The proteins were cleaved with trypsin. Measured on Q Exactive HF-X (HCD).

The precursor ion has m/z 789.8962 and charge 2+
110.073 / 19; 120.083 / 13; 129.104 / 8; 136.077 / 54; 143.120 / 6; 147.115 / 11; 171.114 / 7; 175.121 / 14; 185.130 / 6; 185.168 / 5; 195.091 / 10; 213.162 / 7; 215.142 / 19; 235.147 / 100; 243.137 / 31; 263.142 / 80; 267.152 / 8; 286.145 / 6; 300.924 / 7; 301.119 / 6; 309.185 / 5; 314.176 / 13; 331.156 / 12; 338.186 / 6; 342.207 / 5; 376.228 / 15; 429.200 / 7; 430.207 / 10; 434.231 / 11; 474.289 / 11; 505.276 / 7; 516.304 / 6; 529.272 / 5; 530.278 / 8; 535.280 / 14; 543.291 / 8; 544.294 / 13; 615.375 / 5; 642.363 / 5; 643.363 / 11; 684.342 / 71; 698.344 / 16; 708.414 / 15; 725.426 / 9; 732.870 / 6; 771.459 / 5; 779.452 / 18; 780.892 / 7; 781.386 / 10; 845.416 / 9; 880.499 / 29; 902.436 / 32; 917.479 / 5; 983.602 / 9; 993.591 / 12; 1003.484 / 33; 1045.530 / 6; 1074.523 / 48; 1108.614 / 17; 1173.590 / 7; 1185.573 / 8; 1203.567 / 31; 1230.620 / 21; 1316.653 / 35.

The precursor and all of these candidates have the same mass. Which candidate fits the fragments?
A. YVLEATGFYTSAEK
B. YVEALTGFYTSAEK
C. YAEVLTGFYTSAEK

A (YVLEATGFYTSAEK). Tally of matched b and y ions: 12 for A, 9 for B and 7 for C.

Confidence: high
Ion assignments: 120.083 = imm F, 129.104 = y1-H2O, 136.077 = imm Y, 147.115 = y1, 185.168 = int(VL-CO), 213.162 = int(VL), 215.142 = int(LE-CO), 235.147 = a2, 243.137 = int(LE), 263.142 = b2, 314.176 = int(LEA), 342.207 = int(VLE), 376.228 = b3, 434.231 = y4, 505.276 = b4, 535.280 = y5, 698.344 = y6, 780.892 = parent-H2O²⁺, 781.386 = parent-NH3²⁺, 845.416 = y7, 902.436 = y8, 1003.484 = y9, 1074.523 = y10, 1203.567 = y11, 1316.653 = y12